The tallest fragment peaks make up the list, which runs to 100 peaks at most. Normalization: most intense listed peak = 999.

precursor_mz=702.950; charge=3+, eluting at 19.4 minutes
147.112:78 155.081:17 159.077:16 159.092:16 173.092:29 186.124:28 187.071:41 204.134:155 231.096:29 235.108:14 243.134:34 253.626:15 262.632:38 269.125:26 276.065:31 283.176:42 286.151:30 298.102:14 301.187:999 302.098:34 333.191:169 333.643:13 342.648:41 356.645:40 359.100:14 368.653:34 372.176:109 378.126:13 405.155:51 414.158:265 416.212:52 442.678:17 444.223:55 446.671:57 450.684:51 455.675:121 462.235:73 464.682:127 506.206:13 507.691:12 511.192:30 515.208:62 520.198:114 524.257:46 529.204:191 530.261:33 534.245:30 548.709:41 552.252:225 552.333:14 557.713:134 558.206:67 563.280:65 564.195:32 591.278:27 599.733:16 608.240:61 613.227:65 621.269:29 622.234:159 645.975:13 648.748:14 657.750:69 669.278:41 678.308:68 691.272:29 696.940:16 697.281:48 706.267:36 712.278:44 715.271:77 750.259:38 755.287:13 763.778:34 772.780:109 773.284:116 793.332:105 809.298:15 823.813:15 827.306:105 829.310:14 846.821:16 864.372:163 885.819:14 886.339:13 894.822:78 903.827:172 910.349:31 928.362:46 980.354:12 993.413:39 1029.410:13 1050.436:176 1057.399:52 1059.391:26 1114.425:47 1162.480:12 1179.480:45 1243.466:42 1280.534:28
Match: EREHC(cam)DTEGEADDFDPGK
Estimated probability: 99%
Monoisotopic mass: 2105.8232 Da
Explained intensity: 77%
Cleavages seen: 16 of 17
Measured neutral mass: 2105.828 Da
Labelled peaks:
y1: 147.112
PG internal: 155.081
EG-CO internal: 159.077
y2-H2O: 186.124
EG internal: 187.071
y2: 204.134
TE internal: 231.096
b2-NH3: 269.125
C(cam)D internal: 276.065
y3-H2O: 283.176
b2: 286.151
y3: 301.187
ADD internal: 302.098
b5++: 356.645
DDF internal: 378.126
b6-H2O++: 405.155
b6++: 414.158
y4: 416.212
b7-H2O++: 455.675
b7++: 464.682
b8-H2O++: 520.198
a4: 524.257
b8++: 529.204
b4-H2O: 534.245
b9-H2O++: 548.709
b4: 552.252
b9++: 557.713
y5: 563.280
b10-H2O++: 613.227
b10++: 622.234
b11-H2O++: 648.748
b11++: 657.750
y6: 678.308
precursor-H2O+++: 696.940
b12-H2O++: 706.267
b5: 712.278
b12++: 715.271
b13-H2O++: 763.778
b13++: 772.780
b13++ isotope: 773.284
y7: 793.332
b6-H2O: 809.298
b6: 827.306
y15++: 846.821
y8: 864.372
b15-H2O++: 894.822
b15++: 903.827
b7-H2O: 910.349
b7: 928.362
y9: 993.413
a8: 1029.410
y10: 1050.436
b8: 1057.399
b9: 1114.425
y11: 1179.480
b10: 1243.466
y12: 1280.534

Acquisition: The origin of the sample is Homo sapiens. Sample conditions: strain: LoVo. Protease: trypsin. The spectra were recorded with HCD fragmentation.